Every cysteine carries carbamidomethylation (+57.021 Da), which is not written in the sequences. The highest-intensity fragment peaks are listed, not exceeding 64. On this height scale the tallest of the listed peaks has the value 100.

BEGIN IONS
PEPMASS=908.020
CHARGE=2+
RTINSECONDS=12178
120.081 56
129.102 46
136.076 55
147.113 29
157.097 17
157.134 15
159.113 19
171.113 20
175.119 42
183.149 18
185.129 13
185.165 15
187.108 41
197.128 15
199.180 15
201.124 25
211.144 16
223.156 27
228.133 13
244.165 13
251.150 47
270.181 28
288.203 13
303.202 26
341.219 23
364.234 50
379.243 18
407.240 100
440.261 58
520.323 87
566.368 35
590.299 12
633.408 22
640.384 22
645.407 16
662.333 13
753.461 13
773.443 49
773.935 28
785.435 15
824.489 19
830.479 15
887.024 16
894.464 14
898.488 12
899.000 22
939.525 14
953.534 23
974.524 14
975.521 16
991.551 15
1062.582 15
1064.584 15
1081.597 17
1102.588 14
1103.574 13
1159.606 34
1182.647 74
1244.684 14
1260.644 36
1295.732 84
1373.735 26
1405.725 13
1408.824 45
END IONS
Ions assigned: 147.113 y1 +K; 303.202 y3 +GV; 440.261 y4 +H; 753.461 y7 +LSI; 953.534 y9 +EA; 1081.597 y10 +Q; 1182.647 y11 +T; 1295.732 y12 +L; 1408.824 y13 +L; 773.443 y14^2 +H; 157.097 b1 +[+43.0058]-I; 270.181 b2 +L; 407.240 b3 +H; 520.323 b4 +L; 633.408 b5 +L; 991.551 b8 +TQE; 785.435 b14^2; 974.524 b8-NH3; 129.102 a1; 379.243 a3; 157.134 int AL-CO; 185.129 int AL; 201.124 int LS; 223.156 int LH-CO; 251.150 int LH; 364.234 int LHL; 975.521 b8-NH3 isotope
Match: [+43.0058]-ILHLLTQEALSIHGVK
Probability correct: 90%
Modified residues: carbamylation on the N-terminus
Formula: C82H139N23O23
Intensity explained: 55%
Source protein: Delta-1-pyrroline-5-carboxylate synthase (ALDH18A1, P54886)
Location: 515-530
Order not fixed by the main ion series: L10-I12

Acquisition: Species of origin: Homo sapiens. Conditions of this sample: run type: fraction series; strain: HEK293; material: cells; dose: 250 µg peptide; fraction: 05. For digestion, trypsin was used. The experiment used HCD for fragmentation.